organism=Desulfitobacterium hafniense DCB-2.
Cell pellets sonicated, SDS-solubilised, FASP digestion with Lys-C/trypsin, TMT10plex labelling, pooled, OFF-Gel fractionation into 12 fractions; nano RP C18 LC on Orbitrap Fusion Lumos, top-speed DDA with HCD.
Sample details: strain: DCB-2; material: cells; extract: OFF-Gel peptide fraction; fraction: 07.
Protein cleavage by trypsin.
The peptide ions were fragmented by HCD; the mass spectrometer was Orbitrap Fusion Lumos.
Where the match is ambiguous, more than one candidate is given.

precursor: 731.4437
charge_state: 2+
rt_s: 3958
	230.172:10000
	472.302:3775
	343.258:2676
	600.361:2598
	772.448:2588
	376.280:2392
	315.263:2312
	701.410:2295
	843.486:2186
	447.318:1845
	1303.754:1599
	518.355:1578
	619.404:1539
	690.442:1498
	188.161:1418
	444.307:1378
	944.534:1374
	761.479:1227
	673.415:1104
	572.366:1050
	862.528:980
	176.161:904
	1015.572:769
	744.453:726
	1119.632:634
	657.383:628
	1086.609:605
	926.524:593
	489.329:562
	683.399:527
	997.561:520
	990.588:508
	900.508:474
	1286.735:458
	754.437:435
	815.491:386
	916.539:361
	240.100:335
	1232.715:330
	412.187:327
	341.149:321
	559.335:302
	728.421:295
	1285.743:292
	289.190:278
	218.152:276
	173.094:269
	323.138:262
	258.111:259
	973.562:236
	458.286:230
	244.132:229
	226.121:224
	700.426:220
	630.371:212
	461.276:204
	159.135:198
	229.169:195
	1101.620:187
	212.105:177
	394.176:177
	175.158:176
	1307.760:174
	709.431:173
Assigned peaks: y(1) at 376.280 | y(2) at 447.318 | y(3) at 518.355 | y(4) at 619.404 | y(5) at 690.442 | y(6) at 761.479 | y(7) at 862.528 | y(8) at 990.588 | y(9) at 1119.632 | b(1) at 343.258 | b(2) at 472.302 | b(3) at 600.361 | b(4) at 701.410 | b(5) at 772.448 | b(6) at 843.486 | b(7) at 944.534 | b(8) at 1015.572 | b(9) at 1086.609 | y(5)-NH3 at 673.415 | y(6)-NH3 at 744.453 | y(8)-NH3 at 973.562 | y(9)-H2O at 1101.620 | b(4)-H2O at 683.399 | b(5)-H2O at 754.437 | b(7)-H2O at 926.524 | b(8)-H2O at 997.561 | a(1) at 315.263 | a(2) at 444.307 | a(3) at 572.366 | a(6) at 815.491 | a(7) at 916.539 | TA internal at 173.094 | TAA-H2O internal at 226.121 | EQ-H2O internal at 240.100 | TAA internal at 244.132 | EQ internal at 258.111 | cleaved tag at 230.172
Best match: [TMT6plex]-LEQTAATAAK[TMT6plex] (prob. 99%)
Elemental formula: C58[13C]8H114N14[15N]2O20; Calculated mass: 1460.8604 Da; Cleavages seen: 9 of 9; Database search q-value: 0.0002; Protein: 60 kDa chaperonin (Dhaf_0716, B8FVZ4); Organism: Desulfitobacterium hafniense; Precursor neutral mass: 1460.873 Da; Residues the ladder does not order: none